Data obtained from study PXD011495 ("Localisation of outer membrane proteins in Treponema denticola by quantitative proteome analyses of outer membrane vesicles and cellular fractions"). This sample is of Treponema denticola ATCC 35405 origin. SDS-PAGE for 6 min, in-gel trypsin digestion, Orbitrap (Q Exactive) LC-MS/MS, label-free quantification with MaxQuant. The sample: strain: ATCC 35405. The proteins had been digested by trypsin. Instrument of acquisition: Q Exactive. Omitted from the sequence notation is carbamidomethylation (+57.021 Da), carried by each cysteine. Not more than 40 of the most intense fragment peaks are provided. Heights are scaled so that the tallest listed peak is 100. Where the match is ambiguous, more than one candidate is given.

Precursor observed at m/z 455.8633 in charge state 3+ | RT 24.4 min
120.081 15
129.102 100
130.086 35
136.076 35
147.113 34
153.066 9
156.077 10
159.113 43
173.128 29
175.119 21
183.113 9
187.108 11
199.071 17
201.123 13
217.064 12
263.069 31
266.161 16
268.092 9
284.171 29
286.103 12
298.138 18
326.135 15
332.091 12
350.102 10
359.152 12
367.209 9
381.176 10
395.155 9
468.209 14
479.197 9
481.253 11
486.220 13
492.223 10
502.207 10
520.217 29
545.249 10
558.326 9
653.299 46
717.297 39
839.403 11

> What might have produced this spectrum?
M(ox)DSISVGDNM(ox)HK - confident, 99%

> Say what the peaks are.
129.102 (y1-18) | 653.299 (y6-64) | 717.297 (y6) | 130.086 (y1-17) | 147.113 (y1) | 263.069 (b2) | 284.171 (y2) | 199.071 (b2-64) | 266.161 (y2-18) | 486.220 (b5-64) | 332.091 (b3-18) | 286.103 (b3-64) | 359.152 (y6^2+) | 481.253 (y4-64) | 839.403 (y8-64) | 350.102 (b3) | 545.249 (y4) | 367.209 (y3-64)

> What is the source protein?
Lipoprotein (TDE_0626, Q73Q18), residues 491 to 502.